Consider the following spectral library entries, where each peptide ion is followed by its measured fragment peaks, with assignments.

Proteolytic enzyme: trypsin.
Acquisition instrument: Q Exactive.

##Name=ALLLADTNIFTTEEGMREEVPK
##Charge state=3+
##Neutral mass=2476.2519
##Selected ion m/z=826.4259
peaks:
175.119=2%
181.061=7%
183.149=7%
185.092=4%
185.129=100% b2
199.072=6% DT-H2O internal
199.181=27% LL-CO internal
200.140=2% NI-CO internal
201.124=5% EV-CO internal
204.136=3%
204.142=12%
204.148=6%
204.152=5%
204.156=4%
211.144=7%
213.087=20%
216.098=22% TN internal
217.082=2% DT internal
226.155=18% y2-H2O
227.176=15% LL internal
228.135=5% NI internal
229.119=4% EV internal
230.114=2%
242.150=3%
244.166=83% y2
250.119=9%
253.191=14%
256.165=9%
262.140=2%
268.166=2%
278.114=4%
284.125=5%
285.135=2%
285.156=3%
298.213=60% b3
300.156=2% LAD internal
313.114=2% DTN-H2O internal
324.228=2%
328.187=2%
329.182=2% TNI internal
331.125=5% DTN internal
341.255=4%
343.234=9% y3
344.128=12%
369.250=8%
383.302=4% a4
384.152=3%
387.169=2%
393.249=2%
402.162=6% ADTN internal
411.297=4% b4
413.240=2% LLAD internal
415.165=16%
444.209=2% DTNI internal
470.225=2%
472.277=2% y4
487.251=2%
497.235=2%
498.220=2%
500.253=2%
515.247=12%
528.248=4%
561.303=2%
608.341=5%
628.331=2%
707.409=2%
730.326=2%
752.358=2%
776.872=2% y13²⁺
778.447=6%
865.442=2%
909.488=19%
941.460=2%
945.483=6% y8
1009.461=4%
1022.572=10%
1033.988=2% y18²⁺
1034.488=5% y18²⁺ M+1
1074.524=6% y9
1076.582=4%
1090.532=2% y19²⁺
1093.606=8%
1108.532=5%
1203.567=4% y10
1210.503=5%
1224.646=2%
1304.615=6% y11
1309.569=5%
1318.665=4%
1340.676=2%
1375.688=2%
1405.662=11% y12
1436.726=12%
1552.734=15% y13
1637.741=2%
1724.743=4%
1752.777=4%
1823.808=6%
1824.817=8%
1936.884=4%
$$$$
Assignment confidence: almost certain, 99%

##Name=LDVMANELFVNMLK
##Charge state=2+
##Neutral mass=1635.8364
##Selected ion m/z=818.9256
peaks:
113.747=19%
119.295=8%
119.540=9%
120.081=100% imm(F)
120.599=8%
122.824=8%
124.732=8%
129.103=64% y1-H2O
130.086=12% y1-NH3
136.076=46%
138.178=9%
147.113=33% y1
148.567=8%
155.118=9%
157.097=17%
159.092=11%
165.102=13%
166.811=8%
166.816=9%
170.614=8%
171.529=10%
172.305=11%
183.113=12%
183.150=14%
187.108=12%
187.144=10%
197.987=8%
201.124=19% a2
203.085=12%
203.121=20%
211.144=11%
212.103=9%
215.139=9%
217.134=10%
229.119=93% b2
232.262=12%
244.093=11%
263.891=10%
276.134=13%
279.783=9%
281.377=9%
304.068=8%
312.192=14%
315.129=14% ANE internal
318.533=10%
328.186=51% b3
344.145=11%
346.143=11% DVM internal
357.177=16% NEL internal
358.209=49%
375.311=9%
466.180=9%
505.280=42% y4
596.391=9%
604.349=37% y5
636.303=13%
673.266=10%
751.416=41% y6
771.221=10%
837.902=9%
864.499=14% y7
942.273=9%
942.983=12%
1039.654=11%
1107.587=18% y9
1137.105=10%
1178.626=35% y10
1310.666=32%
1674.688=11%
$$$$
Assignment confidence: almost certain, 99%

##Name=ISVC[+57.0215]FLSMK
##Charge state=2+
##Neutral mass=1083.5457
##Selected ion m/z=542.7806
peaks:
84.045=4%
84.082=4% imm(K-NH3)
86.097=100% imm(L/I)
101.072=2%
102.055=3%
110.072=3%
117.103=2%
120.081=8% imm(F)
129.103=4% y1-H2O
130.086=2% y1-NH3
133.043=3% imm(C(cam))
136.076=5%
147.113=6% y1
159.092=2%
159.113=6% SV-CO internal
173.129=11% a2
175.119=5%
183.113=3% b2-H2O
185.165=4%
187.108=2% SV internal
201.123=13% b2
203.958=2%
203.965=7%
203.989=1%
203.994=2%
203.998=1%
213.087=2%
229.119=3%
231.098=6%
241.082=4%
251.068=2%
255.145=5%
259.093=9%
260.106=2% VC[+57.0215] internal
272.172=6%
278.153=1% y2
280.112=2% C[+57.0215]F-CO internal
282.181=2% b3-H2O
308.106=4% C[+57.0215]F internal
312.155=3%
328.187=2%
340.150=3%
347.139=3% SVC[+57.0215] internal
365.185=8% y3
385.256=4%
407.175=2% VC[+57.0215]F internal
421.190=3% C[+57.0215]FL internal
478.269=5% y4
494.207=2% SVC[+57.0215]F internal
498.340=10%
581.378=3%
613.367=12%
625.338=5% y5
709.436=2%
726.451=9%
785.369=12% y6
825.519=4%
884.437=7% y7
971.469=10% y8
$$$$
Assignment confidence: almost certain, 99%